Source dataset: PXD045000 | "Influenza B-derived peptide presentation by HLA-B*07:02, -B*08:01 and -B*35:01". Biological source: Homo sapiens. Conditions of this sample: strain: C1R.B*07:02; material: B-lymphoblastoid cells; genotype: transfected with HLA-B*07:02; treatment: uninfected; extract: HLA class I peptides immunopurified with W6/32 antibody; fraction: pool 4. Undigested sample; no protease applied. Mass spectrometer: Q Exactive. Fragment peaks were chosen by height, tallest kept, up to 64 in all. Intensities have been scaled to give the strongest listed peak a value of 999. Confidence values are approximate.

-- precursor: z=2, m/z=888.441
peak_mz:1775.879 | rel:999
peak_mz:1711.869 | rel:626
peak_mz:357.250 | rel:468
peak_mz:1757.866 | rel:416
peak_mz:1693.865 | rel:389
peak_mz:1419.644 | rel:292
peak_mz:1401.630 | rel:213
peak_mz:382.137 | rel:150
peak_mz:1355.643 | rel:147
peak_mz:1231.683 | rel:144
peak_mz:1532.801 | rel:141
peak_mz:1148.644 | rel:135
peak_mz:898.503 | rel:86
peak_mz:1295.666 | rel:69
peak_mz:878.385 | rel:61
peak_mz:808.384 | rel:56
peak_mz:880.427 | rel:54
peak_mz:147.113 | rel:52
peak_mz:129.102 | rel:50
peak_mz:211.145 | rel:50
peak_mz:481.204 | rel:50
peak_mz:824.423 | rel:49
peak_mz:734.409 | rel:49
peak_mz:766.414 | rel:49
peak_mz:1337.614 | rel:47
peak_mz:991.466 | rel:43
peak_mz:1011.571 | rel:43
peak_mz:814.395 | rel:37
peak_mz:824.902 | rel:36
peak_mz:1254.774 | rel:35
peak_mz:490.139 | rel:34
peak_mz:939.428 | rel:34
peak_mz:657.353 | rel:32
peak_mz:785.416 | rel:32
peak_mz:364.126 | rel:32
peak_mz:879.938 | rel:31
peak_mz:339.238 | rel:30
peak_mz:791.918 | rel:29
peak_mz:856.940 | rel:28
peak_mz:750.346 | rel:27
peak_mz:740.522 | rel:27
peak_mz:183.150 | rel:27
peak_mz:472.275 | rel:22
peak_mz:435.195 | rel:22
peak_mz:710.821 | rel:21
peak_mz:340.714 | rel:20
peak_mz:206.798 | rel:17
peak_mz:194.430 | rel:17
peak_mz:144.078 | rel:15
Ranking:
* EDHVM(+15.99)HLLQNADPLK (confidence 0.99)
PTMs: oxidation on M5
Explained intensity: 59%
Protein: HLA class II histocompatibility antigen gamma chain (CD74, P04233)
Fragment matches:
y1-H2O 129.102
y1 147.113
y3-H2O 339.238
y3 357.250
b3-H2O 364.126
b3 382.137
y4 472.275
b4 481.204
y6 657.353
y13-CH4SO^2 734.409
y13^2 766.414
y7 785.416
b7 878.385
p-NH3^2 879.938
y8 898.503
b8 991.466
y9 1011.571
y10 1148.644
y11-CH4SO 1231.683
y11 1295.666
b12-CH4SO 1355.643
b12-H2O 1401.630
b12 1419.644
p 1775.879